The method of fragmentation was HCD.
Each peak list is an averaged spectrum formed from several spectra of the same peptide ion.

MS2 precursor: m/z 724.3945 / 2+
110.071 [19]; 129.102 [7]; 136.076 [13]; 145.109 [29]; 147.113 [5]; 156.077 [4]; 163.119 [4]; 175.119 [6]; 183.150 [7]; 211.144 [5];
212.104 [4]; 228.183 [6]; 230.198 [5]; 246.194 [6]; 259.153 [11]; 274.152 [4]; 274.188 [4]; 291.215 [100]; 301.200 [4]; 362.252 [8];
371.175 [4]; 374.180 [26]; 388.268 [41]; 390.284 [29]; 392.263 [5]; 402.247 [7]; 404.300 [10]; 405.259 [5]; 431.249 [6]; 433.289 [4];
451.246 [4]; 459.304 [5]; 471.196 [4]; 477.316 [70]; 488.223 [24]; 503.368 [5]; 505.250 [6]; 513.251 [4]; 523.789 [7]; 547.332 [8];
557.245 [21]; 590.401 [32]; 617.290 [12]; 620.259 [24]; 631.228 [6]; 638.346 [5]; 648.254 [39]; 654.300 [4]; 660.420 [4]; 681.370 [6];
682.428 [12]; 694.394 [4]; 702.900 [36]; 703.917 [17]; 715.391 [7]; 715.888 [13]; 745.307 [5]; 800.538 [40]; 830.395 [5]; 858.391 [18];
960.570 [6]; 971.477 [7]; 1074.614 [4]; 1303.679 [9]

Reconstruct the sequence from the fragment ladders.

Precursor m/z 724.3945 at 2+ works out to 1446.774 Da neutral mass.

With water plus a proton (19.018) as the starting point, the y ladder from the C-terminus reads:
y1 291.215: +272.197 = K(+144.10)
y2 390.284: +99.069 = V
y3 477.316: +87.032 = S
y4 590.401: +113.085 = L/I
y6 800.538: +210.137 = a gap, perhaps L/I + P
y ion 960.570: +160.032 = a gap, perhaps C + G
y ion 1074.614: +114.044 = N
Intact peptide (MH+) less the final y ion: 373.17 = a gap, perhaps D + N, after taking off the terminal +144.10

b ions, from the N-terminus, starting at a proton (1.007):
b1 259.153: +258.146 = N with the terminal +144.10
b2 374.180: +115.027 = D
b3 488.223: +114.043 = N
b ion 648.254: +160.031 = a gap, perhaps C + G
b ion 745.307: +97.053 = P
b ion 858.391: +113.084 = L/I
b ion 971.477: +113.086 = L/I
From: last b ion; to: whole peptide (MH+ - H2O); difference: 458.29 = a gap, perhaps K(+144.10) + W

The steps fix [iTRAQ4plex]-NDN{160.031}PLLSVK[iTRAQ4plex], where a mass stands for residues that they leave open. I and L are not distinguished.

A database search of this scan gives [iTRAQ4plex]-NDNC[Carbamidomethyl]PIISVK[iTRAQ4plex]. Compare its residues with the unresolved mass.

160.031: C[Carbamidomethyl], 160.031 by calculation
Calculated mass 1446.774 Da; observed 1446.774 Da.

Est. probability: 0.99
Peaks accounted for:
y1: 291.215
y2: 390.284
y3: 477.316
y4: 590.401
y6: 800.538
y7: 960.570
y8: 1074.614
b1: 259.153
b2: 374.180
b3: 488.223
b4: 648.254
b5: 745.307
b6: 858.391
b7: 971.477
y1-NH3: 274.188
y3-H2O: 459.304
y6-NH3++: 392.263
b3-NH3: 471.196
b4-NH3: 631.228
a4: 620.259
a6: 830.395
p-H2O++: 715.391
p-NH3++: 715.888
int PI-CO: 183.150
int PI: 211.144
int C[Carbamidomethyl]PI: 371.175
intact tag: 145.109